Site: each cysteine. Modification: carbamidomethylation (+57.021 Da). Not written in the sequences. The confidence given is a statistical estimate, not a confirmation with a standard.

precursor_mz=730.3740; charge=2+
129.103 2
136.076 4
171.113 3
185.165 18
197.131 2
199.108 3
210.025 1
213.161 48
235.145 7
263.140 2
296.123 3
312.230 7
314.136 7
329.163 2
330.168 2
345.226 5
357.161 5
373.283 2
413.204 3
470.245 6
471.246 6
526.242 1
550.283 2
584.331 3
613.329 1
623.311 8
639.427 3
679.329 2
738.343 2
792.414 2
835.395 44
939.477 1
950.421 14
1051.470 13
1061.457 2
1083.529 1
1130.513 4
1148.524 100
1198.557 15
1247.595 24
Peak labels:
| m/z | ion |
|---|---|
| 136.076 | imm Y |
| 171.113 | internal VA |
| 185.165 | a2 |
| 197.131 | internal VP |
| 199.108 | internal PT |
| 213.161 | b2 |
| 296.123 | internal PTD-H2O |
| 312.230 | b3 |
| 314.136 | internal PTD |
| 345.226 | y3 |
| 413.204 | internal VPTD |
| 526.242 | y9²⁺ |
| 623.311 | y5 |
| 738.343 | y6 |
| 835.395 | y7 |
| 950.421 | y8 |
| 1051.470 | y9 |
| 1130.513 | y10-H2O |
| 1148.524 | y10 |
| 1247.595 | y11 |
Top candidate: IVVPTDPDYDVAR
Assignment confidence: 99%
Not ruled out: n/a
Monoisotopic mass: 1458.7355 Da
Precursor error: -1.4 ppm
Bonds covered: 8 of 12
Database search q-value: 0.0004

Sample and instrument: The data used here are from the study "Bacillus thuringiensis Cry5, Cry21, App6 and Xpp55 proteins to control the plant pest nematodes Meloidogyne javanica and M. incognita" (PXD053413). The sample was taken from Bacillus thuringiensis. The study tested the toxicity of Bacillus thuringiensis crystal proteins (Cry5, Cry21, App6, Xpp55) against the root-knot nematodes Meloidogyne javanica and M. incognita, in vitro and in planta with wild Bt strains. A single proteomic run was acquired, probably to identify the crystal proteins of a Bt strain. Digestion enzyme: trypsin. The mass spectrometer used for acquisition was TripleTOF 6600.